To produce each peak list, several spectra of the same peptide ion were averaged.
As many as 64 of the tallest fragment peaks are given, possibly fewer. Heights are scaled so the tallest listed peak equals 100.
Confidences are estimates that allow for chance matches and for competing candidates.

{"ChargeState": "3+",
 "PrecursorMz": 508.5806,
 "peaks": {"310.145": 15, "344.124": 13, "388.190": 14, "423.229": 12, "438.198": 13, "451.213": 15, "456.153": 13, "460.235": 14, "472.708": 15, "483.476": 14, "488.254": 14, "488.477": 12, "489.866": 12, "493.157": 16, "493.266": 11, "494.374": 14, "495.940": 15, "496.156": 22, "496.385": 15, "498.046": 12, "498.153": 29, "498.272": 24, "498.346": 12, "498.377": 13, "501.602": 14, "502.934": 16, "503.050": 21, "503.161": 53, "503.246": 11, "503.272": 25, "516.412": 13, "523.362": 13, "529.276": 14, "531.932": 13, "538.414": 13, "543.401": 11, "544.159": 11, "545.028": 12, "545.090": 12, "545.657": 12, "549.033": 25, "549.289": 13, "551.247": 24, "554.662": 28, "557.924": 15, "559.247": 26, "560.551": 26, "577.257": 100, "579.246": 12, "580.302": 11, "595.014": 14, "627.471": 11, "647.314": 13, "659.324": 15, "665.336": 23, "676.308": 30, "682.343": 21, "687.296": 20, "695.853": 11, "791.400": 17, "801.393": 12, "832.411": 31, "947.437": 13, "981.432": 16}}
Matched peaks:
577.257: y5+
551.247: y10++
676.308: y12++ +HI
451.213: y12+++
310.145: b3+ +TAH
423.229: b4+ +I
682.343: b7+ +SAT
559.247: y5-H2O+
687.296: y6-H2O+
801.393: b8-H2O+
344.124: PMD internal
438.198: ATHQ internal
Shortlist:
1) TAHISATHQPMDSK: 90%
Modifications: none
Formula: C63H102N20O22S
Share of listed intensity explained: 26%
Bonds covered: 5 of 13

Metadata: Organism(s): Zea mays. How were the ions fragmented? By CID.